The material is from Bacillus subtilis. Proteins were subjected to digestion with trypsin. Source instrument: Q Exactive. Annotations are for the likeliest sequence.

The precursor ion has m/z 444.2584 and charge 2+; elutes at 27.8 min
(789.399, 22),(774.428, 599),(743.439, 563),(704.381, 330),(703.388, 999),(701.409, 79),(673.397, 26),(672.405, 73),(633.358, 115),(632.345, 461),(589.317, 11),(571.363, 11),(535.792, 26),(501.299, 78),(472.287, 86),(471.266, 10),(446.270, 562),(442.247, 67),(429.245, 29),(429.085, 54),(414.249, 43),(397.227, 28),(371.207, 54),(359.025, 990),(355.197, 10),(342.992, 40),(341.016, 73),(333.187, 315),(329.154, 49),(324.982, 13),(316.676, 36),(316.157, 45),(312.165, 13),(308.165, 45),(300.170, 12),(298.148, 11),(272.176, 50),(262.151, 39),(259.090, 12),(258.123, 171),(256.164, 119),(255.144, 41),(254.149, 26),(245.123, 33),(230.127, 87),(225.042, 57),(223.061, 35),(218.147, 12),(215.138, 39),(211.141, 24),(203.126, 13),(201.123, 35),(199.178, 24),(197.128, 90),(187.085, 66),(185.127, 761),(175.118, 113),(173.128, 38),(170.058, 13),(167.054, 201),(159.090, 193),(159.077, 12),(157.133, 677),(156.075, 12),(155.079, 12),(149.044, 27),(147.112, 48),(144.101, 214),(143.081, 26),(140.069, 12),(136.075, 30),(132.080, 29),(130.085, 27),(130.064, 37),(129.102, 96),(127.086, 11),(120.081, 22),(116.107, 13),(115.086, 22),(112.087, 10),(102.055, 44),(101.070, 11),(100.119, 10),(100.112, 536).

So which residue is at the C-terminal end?
R (arginine).

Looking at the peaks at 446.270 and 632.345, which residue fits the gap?
Between the peaks lies a gap of 186.075, matching tryptophan (W), for which the residue mass is 186.079.

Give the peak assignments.
112.087 -> immonium R-NH3; 115.086 -> int. AA-CO; 143.081 -> int. AA; 157.133 -> a2; 159.077 -> int. AS; 159.090 -> immonium W; 175.118 -> y1; 185.127 -> b2; 230.127 -> int. AW-CO; 245.123 -> y2-NH3; 256.164 -> b3; 258.123 -> int. AW; 262.151 -> y2; 272.176 -> int. WI-CO; 300.170 -> int. WI; 308.165 -> y5-NH3 2+; 316.157 -> y3-NH3; 316.676 -> y5 2+; 333.187 -> y3; 371.207 -> int. AWI; 414.249 -> a4; 429.245 -> y4-NH3; 442.247 -> b4; 446.270 -> y4; 632.345 -> y5; 703.388 -> y6; 774.428 -> y7

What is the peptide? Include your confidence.
IAAWIASR
ID confidence: 99%

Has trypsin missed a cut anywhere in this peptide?
No, none.

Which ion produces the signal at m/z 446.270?
The peak at m/z 446.270 is the ion y4, which here means the last 4 residues (IASR), charge 1+.

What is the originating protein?
Protease HtpX homolog (htpX, O31657), residues 185 to 192.

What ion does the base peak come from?
The peak at m/z 703.388 is the ion y6, which here means the last 6 residues (AWIASR), charge 1+.